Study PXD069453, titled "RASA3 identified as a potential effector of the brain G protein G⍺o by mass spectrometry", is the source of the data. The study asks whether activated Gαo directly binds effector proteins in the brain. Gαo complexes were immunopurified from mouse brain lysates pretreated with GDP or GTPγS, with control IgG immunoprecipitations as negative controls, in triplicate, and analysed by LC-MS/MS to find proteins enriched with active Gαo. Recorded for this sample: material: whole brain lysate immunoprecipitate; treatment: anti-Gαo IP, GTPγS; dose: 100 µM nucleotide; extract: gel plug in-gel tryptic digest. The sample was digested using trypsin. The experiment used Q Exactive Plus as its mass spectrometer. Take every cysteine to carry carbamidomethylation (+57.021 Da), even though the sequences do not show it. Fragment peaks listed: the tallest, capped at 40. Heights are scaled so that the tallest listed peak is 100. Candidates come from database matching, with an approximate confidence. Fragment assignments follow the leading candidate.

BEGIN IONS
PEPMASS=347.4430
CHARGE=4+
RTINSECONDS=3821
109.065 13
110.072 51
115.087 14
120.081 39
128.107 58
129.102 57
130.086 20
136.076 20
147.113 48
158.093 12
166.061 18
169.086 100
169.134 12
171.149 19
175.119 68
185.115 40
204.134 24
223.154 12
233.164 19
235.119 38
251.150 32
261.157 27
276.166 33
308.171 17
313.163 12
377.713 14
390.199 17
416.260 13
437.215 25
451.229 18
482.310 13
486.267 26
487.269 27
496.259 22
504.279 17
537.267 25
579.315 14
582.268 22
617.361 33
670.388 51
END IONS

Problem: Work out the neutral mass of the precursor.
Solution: The calculation (m/z − 1.00728) × 4 returns 1385.743 Da.

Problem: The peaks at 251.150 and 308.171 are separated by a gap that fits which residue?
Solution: The observed gap, 57.021, agrees with the residue mass of glycine (G), 57.021.

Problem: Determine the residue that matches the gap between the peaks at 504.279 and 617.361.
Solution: The distance between the peaks is 113.082, which fits the residue mass of leucine or isoleucine (L/I), 113.084.

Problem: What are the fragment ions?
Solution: {"y1+ +R": 175.119, "y2+ +T": 276.166, "y4+ +EV": 504.279, "y5+ +I": 617.361, "y6++ +H": 377.713, "b2+ +LH": 251.150, "b3+ +G": 308.171, "b4+ +E": 437.215, "y1-NH3+": 158.093, "y4-H2O+": 486.267, "a2+": 223.154, "immonium H": 110.072}

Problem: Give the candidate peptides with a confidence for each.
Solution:
1. LHGEVPHIEVTR 0.99